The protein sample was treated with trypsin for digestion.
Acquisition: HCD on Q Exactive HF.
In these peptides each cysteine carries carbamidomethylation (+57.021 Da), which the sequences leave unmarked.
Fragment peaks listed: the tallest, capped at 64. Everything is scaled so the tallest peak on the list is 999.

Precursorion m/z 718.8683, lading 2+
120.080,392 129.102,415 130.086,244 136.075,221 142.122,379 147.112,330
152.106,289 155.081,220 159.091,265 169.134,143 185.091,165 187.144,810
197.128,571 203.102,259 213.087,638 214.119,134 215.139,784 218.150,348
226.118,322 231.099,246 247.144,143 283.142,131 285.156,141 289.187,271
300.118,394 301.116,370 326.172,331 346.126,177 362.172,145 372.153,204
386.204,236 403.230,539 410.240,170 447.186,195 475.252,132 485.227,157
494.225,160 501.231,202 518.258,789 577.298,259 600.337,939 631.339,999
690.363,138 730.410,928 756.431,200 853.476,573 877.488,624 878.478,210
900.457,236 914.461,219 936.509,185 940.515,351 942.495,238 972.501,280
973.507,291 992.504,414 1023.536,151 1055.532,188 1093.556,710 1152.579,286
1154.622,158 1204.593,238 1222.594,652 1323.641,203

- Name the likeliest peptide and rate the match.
  #1 LTETDFVIDNAAK, probability 99%

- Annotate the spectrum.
  120.080 imm F; 129.102 y1-H2O; 130.086 y1-NH3; 147.112 y1; 187.144 a2; 197.128 b2-H2O; 203.102 internal TE-CO; 213.087 internal TE-H2O; 215.139 b2; 218.150 y2; 231.099 internal TE; 247.144 internal FV; 289.187 y3; 301.116 internal DNA; 326.172 b3-H2O; 346.126 internal ETD; 362.172 internal DFV; 372.153 internal DNAA; 386.204 y4-NH3; 403.230 y4; 475.252 internal DFVI; 501.231 y5-NH3; 518.258 y5; 631.339 y6; 730.410 y7; 992.504 y9; 1093.556 y10; 1204.593 y11-H2O; 1222.594 y11; 1323.641 y12

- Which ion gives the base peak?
  For m/z 631.339, the assignment is y6: the last 6 residues (IDNAAK), charge 1+.

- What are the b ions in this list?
  b2.

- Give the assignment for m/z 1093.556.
  m/z 1093.556 corresponds to y10, i.e. the last 10 residues (TDFVIDNAAK), charge 1+.

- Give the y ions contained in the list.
  y1, y2, y3, y4, y5, y6, y7, y9, y10, y11 and y12.